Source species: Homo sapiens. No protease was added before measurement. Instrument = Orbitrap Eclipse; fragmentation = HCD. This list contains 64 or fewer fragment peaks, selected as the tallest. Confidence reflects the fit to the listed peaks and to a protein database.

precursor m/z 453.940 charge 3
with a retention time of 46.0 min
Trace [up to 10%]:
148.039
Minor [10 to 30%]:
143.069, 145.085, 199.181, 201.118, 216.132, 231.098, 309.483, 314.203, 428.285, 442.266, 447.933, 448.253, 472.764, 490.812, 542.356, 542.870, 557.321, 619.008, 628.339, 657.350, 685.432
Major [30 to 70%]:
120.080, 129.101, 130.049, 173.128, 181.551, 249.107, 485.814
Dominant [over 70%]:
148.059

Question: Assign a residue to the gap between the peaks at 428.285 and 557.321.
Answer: A gap of 129.036 fits glutamate (E), residue mass 129.043.

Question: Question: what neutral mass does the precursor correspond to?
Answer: First m/z − 1.00728, then × 3: 1358.798 Da.

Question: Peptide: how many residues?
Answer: It contains 12 residues.

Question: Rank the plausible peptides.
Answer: {"KSIVEKSILLTE": 0.99}

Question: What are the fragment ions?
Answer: [(130.049, "y1-H2O"), (148.059, "y1"), (216.132, "b2"), (231.098, "y2-H2O"), (249.107, "y2"), (314.203, "SIL internal"), (428.285, "b4"), (447.933, "precursor-H2O^3+"), (490.812, "b9-H2O^2+"), (557.321, "b5")]

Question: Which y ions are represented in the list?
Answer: y1 and y2.

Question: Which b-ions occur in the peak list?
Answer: b2, b4 and b5.

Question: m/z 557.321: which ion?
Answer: The peak at m/z 557.321 comes from b5, that is, the first 5 residues (KSIVE), charge 1+.

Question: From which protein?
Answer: Extracellular glycoprotein lacritin (LACRT, Q9GZZ8), residues 85 to 96.